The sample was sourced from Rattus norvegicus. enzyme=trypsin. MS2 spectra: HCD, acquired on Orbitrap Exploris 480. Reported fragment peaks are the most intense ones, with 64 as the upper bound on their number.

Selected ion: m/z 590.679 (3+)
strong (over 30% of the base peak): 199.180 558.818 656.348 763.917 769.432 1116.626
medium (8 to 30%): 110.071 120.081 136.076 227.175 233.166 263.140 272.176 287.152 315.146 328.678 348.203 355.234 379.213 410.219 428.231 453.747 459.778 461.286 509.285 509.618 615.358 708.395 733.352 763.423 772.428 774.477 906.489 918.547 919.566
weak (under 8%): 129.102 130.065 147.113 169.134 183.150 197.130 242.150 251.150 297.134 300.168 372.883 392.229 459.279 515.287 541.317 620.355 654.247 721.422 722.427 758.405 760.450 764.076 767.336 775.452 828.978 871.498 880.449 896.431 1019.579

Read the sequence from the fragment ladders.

Precursor at m/z 590.679 and 3+, hence neutral mass 1769.015 Da.

y ladder, read from the C-terminal end, beginning with water plus a proton (19.018):
y(n) 656.348: +637.330 = an unread stretch
y(n) 769.432: +113.084 = L/I
y(n) 906.489: +137.057 = H
y(n) 1019.579: +113.090 = L/I
y(n) 1116.626: +97.047 = P
Interval from the last y ion to the full peptide (MH+): 653.40 = an unread stretch

b series (read from the N-terminus; start 1.007, a proton):
b2 227.175: +226.168 = a mass that would fit L/I + L/I
b3 355.234: +128.059 = Q
b4 541.317: +186.083 = W

The complement of y 1116.626 lies 113.09 from b 541.317: L/I

These steps get as far as [gap 226.168]QWLPLHL[gap 637.330], leaving the gaps open. L is written for L/I.

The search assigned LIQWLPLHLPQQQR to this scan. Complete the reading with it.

226.168 = LI (calculated 226.168)
637.330 = PQQQR (calculated 637.330)
Whole peptide: calculated 1769.010 Da, measured 1769.015.

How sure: almost certain, 99%
Labelled peaks: imm H = 110.071, a2 = 199.180, b2 = 227.175, int IQ = 242.150, int LH = 251.150, int QW-CO = 287.152, int QW = 315.146, y5²⁺ = 328.678, int PLH = 348.203, b3 = 355.234, int IQW = 428.231, y7²⁺ = 453.747, int LPLH = 461.286, y12³⁺ = 515.287, b4 = 541.317, y9²⁺ = 558.818, y10²⁺ = 615.358, y5 = 656.348, y11²⁺ = 708.395, y12-NH3²⁺ = 763.917, y6 = 769.432, y12²⁺ = 772.428, y13²⁺ = 828.978, y7 = 906.489, y8 = 1019.579, y9 = 1116.626